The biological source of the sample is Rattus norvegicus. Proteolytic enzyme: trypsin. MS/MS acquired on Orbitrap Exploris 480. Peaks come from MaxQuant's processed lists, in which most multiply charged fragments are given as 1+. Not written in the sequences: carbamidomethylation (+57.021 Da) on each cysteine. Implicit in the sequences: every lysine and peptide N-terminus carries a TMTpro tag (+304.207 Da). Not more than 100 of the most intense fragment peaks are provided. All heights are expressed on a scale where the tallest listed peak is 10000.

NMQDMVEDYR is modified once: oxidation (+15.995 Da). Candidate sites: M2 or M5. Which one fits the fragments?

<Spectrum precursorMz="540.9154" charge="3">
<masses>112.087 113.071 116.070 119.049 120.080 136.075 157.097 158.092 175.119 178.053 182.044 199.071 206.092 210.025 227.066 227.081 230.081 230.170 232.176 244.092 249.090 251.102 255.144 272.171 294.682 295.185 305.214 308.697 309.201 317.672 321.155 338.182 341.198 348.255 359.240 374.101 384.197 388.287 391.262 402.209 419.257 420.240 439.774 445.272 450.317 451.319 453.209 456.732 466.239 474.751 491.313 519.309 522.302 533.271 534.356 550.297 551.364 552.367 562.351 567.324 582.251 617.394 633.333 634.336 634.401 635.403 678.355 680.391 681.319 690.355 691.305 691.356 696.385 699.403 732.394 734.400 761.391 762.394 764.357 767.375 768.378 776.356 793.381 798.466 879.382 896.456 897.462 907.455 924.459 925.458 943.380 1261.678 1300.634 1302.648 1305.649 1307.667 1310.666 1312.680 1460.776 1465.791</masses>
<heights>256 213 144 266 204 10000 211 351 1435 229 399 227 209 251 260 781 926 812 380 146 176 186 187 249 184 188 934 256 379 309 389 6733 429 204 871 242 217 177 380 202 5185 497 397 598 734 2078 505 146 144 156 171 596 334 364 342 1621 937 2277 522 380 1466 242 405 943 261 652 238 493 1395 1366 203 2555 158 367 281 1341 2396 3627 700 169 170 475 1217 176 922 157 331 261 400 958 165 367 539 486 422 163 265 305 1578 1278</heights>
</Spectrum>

M5 is the site: NMQDM(+15.99)VEDYR. The site that agrees with b2 at 550.297, b3 at 678.355 and b4 at 793.381 is M5 and not M2.

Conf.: 0.99
Fragment matches: 136.075 = Y immonium | 338.182 = y2 | 419.257 = b1 | 550.297 = b2 | 582.251 = y4 | 175.119 = y1 | 681.319 = y5 | 793.381 = b4 | 305.214 = whole tag | 879.382 = y7-CH4SO | 764.357 = y6-CH4SO | 453.209 = y3 | 776.356 = b4-NH3 | 321.155 = y2-NH3 | 391.262 = a1 | 533.271 = b2-NH3 | 158.092 = y1-NH3 | 522.302 = a2 | 112.087 = R-NH3 immonium | 678.355 = b3 | 943.380 = y7 | 244.092 = int QD